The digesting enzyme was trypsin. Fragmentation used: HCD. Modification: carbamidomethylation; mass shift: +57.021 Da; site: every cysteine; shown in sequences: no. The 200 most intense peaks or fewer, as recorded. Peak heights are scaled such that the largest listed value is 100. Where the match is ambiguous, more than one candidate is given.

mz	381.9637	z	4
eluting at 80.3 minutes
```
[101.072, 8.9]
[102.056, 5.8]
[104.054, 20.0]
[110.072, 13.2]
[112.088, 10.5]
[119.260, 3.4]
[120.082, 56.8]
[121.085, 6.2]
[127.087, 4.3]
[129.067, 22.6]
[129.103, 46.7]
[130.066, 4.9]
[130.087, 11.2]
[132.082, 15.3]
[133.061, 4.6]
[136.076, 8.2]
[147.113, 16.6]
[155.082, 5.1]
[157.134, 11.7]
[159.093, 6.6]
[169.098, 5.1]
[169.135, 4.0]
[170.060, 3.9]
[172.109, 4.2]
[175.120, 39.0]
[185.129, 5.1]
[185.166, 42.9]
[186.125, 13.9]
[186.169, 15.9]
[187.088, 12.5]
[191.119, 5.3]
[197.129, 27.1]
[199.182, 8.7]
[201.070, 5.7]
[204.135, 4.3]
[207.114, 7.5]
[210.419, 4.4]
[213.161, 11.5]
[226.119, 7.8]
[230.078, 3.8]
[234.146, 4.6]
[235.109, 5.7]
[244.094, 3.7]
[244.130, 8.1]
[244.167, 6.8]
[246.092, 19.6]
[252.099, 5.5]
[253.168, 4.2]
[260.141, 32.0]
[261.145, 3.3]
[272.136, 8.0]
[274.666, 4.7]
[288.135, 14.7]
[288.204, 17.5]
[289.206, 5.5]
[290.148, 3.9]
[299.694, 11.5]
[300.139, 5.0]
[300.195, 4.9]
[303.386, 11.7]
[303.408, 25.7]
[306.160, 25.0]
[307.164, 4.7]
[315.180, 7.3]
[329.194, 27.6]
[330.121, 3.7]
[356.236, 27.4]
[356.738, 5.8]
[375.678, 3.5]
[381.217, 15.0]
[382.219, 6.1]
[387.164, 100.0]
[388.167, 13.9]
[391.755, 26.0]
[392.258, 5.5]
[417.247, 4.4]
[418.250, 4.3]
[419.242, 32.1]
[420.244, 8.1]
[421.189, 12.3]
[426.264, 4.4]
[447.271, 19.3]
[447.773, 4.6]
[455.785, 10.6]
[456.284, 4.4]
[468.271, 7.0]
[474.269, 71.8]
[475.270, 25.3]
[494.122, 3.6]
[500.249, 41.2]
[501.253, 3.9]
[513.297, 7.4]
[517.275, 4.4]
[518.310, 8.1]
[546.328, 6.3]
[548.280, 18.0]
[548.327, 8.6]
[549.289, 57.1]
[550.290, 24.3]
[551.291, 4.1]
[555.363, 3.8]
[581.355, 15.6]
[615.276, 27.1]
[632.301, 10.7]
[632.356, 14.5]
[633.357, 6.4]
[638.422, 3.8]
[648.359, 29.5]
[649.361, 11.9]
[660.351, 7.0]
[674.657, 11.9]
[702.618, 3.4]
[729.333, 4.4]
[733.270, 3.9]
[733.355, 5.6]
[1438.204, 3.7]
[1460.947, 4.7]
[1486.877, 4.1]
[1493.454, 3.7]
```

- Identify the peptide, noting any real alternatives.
  RDDLDQALLRPGR
Estimated confidence: 0.99

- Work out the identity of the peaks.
  101.072	immonium Q
112.088	immonium R-NH3
175.120	y1
272.136	b2
299.694	y5^2
300.195	y5^2 isotope
329.194	y3
356.236	y6^2
356.738	y6^2 isotope
387.164	b3
388.167	b3 isotope
391.755	y7^2
392.258	y7^2 isotope
447.271	y8-NH3^2
447.773	y8-NH3^2 isotope
455.785	y8^2
456.284	y8^2 isotope
468.271	y4-NH3
500.249	b4
501.253	b4 isotope
513.297	y9^2
581.355	y5-NH3
615.276	b5

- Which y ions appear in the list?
  y1, y3, y5, y6, y7, y8 and y9.

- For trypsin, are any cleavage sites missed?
  1, namely after R1.